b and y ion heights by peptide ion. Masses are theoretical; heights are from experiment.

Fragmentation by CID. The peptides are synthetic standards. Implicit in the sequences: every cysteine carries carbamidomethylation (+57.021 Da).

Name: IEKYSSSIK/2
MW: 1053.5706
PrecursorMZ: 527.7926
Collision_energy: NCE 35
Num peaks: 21
243.134 263 b2
260.197 35 y2
261.150 280 y5++
311.166 35 b5++
347.229 70 y3
354.682 35 b6++
371.229 70 b3
398.198 210 b7++
406.729 999 y7++
434.261 105 y4
454.740 70 b8++
471.251 421 y8++
521.293 333 y5
534.292 88 b4
621.324 18 b5
684.356 964 y6
708.356 210 b6
795.388 421 b7
812.451 876 y7
908.472 193 b8
941.494 228 y8

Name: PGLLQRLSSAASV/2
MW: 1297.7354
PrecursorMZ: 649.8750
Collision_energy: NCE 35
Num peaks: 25
205.118 20 y2
268.166 10 b3
381.250 20 b4
433.266 10 b8++
434.225 20 y5
459.754 10 y9++
476.782 30 b9++
509.308 20 b5
512.301 120 b10++
516.296 40 y10++
521.257 30 y6
547.819 190 b11++
572.838 20 y11++
591.336 999 b12++
601.349 50 y12++
634.341 30 y7
665.409 20 b6
778.493 40 b7
790.442 20 y8
865.525 30 b8
918.500 40 y9
952.557 20 b9
1023.595 40 b10
1094.632 70 b11
1181.664 10 b12

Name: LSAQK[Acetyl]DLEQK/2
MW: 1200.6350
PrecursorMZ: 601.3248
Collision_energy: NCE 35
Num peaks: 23
201.123 60 b2
272.160 10 b3
275.171 140 y2
399.721 10 b7++
400.219 90 b4
401.719 10 y6++
404.214 190 y3
464.243 10 b8++
465.748 220 y7++
501.267 999 y8++
517.298 220 y4
528.272 10 b9++
544.783 280 y9++
570.325 180 b5
632.325 519 y5
685.352 150 b6
798.436 160 b7
802.430 669 y6
927.478 180 b8
930.489 220 y7
1001.526 280 y8
1055.537 170 b9
1088.558 90 y9

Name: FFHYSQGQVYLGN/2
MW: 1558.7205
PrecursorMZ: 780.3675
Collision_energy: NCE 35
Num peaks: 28
303.166 140 y3
405.682 10 b6++
432.203 40 b3
434.193 20 b7++
466.230 340 y4
498.222 10 b8++
547.756 50 b9++
565.298 140 y5
595.266 80 b4
629.288 340 b10++
633.299 40 y11++
682.298 80 b5
685.830 999 b11++
693.357 40 y6
706.833 100 y12++
714.341 859 b12++
750.378 150 y7
810.357 150 b6
867.378 40 b7
878.437 50 y8
965.469 40 y9
995.437 360 b8
1094.505 859 b9
1128.532 50 y10
1257.569 529 b10
1265.591 20 y11
1370.653 250 b11
1427.674 50 b12

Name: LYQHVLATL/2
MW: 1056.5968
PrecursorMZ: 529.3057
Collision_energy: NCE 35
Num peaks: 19
233.150 400 y2
277.155 60 b2
304.187 150 y3
327.203 40 y6++
377.716 20 b6++
405.213 30 b3
413.235 50 b7++
417.271 50 y4
463.758 999 b8++
472.764 50 y8++
516.339 20 y5
542.272 40 b4
641.341 150 b5
653.398 30 y6
754.425 609 b6
781.457 150 y7
825.462 729 b7
926.509 320 b8
944.520 30 y8

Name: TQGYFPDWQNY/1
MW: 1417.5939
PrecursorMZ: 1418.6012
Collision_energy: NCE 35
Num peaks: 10
597.267 20 b5
610.262 50 y4
809.346 60 b7
822.342 999 y6
969.410 440 y7
995.426 130 b8
1123.484 160 b9
1132.473 60 y8
1189.495 260 y9
1237.527 160 b10

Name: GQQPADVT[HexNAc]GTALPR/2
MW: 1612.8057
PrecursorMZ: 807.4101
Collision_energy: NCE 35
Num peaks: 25
272.172 659 y2
314.146 300 b3
385.256 410 y3
456.293 100 y4
482.236 60 b5
509.282 40 y8++
557.341 130 y5
597.263 320 b6
602.314 20 y10++
614.362 240 y6
650.841 290 y11++
696.331 999 b7
714.870 749 y12++
778.899 190 y13++
918.489 230 y7
1017.557 280 y8
1057.480 30 b9
1132.584 80 y9
1158.527 40 b10
1203.622 20 y10
1229.564 30 b11
1300.674 749 y11
1342.649 130 b12
1428.733 40 y12
1439.701 20 b13

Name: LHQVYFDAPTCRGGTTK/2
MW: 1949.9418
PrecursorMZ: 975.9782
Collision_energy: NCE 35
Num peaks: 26
379.209 132 b3
406.230 12 y4
463.251 12 y5
478.277 120 b4
524.764 84 y10++
619.352 12 y6
641.341 144 b5
737.343 12 y13++
744.856 48 b12++
773.367 24 b13++
786.877 24 y14++
788.409 132 b6
801.878 12 b14++
850.907 301 y15++
852.402 60 b15++
880.431 48 y8
902.925 72 b16++
903.436 626 b7
919.436 120 y16++
1048.520 999 y10
1163.547 229 y11
1310.616 277 y12
1473.679 277 y13
1488.705 48 b12
1572.748 132 y14
1700.806 96 y15

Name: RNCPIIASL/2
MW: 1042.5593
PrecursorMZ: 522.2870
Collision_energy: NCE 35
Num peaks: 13
219.134 290 y2
290.171 260 y3
321.163 20 b5++
377.705 60 b6++
403.255 150 y4
413.224 310 b7++
431.182 60 b3
456.740 999 b8++
613.392 50 y6
641.319 250 b5
754.403 599 b6
825.440 539 b7
912.472 100 b8

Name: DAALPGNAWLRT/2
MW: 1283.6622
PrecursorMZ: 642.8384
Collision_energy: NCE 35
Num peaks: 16
187.071 30 b2
258.108 260 b3
276.167 30 y2
371.193 250 b4
389.251 20 y3
457.746 190 y8++
514.288 130 y9++
549.806 30 y10++
575.330 50 y4
583.309 250 b11++
710.347 20 b8
817.432 20 y7
896.426 30 b9
914.484 999 y8
1009.510 40 b10
1027.568 20 y9

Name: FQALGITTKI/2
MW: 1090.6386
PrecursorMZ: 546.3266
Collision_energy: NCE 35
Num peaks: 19
260.197 50 y2
276.134 360 b2
347.171 200 b3
361.245 50 y3
373.245 10 y7++
460.255 150 b4
462.292 240 y4
472.792 110 y9++
480.779 90 b9++
517.277 70 b5
575.376 60 y5
630.361 390 b6
632.398 390 y6
731.409 40 b7
745.482 460 y7
816.519 999 y8
832.456 80 b8
944.578 60 y9
960.551 60 b9

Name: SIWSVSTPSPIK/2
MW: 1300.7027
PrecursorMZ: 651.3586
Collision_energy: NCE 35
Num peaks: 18
201.123 20 b2
357.250 70 y3
387.203 50 b3
444.282 30 y4
474.235 80 b4
541.334 400 y5
551.301 999 y10++
573.303 130 b5
642.382 689 y6
660.335 50 b6
729.414 869 y7
761.383 60 b7
828.483 110 y8
858.436 10 b8
915.515 210 y9
945.468 60 b9
1101.594 230 y10
1155.604 90 b11

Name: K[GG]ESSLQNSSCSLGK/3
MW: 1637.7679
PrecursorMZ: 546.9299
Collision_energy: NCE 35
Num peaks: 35
186.598 20 b2++
204.134 190 y2
273.630 10 b4++
282.644 20 y5++
317.218 60 y3
326.160 60 y6++
330.172 190 b5++
369.676 90 y7++
372.188 200 b2
394.201 929 b6++
404.250 120 y4
426.698 500 y8++
451.222 589 b7++
459.220 70 b3
490.727 270 y9++
494.738 839 b8++
538.254 140 b9++
546.252 20 b4
547.269 10 y10++
564.281 360 y5
590.785 30 y11++
618.270 90 b10++
634.301 120 y12++
651.313 999 y6
659.336 839 b5
661.786 60 b11++
698.822 40 y13++
718.328 220 b12++
738.345 519 y7
746.838 80 b13++
787.394 450 b6
852.388 739 y8
901.437 80 b7
980.447 20 y9
988.469 10 b8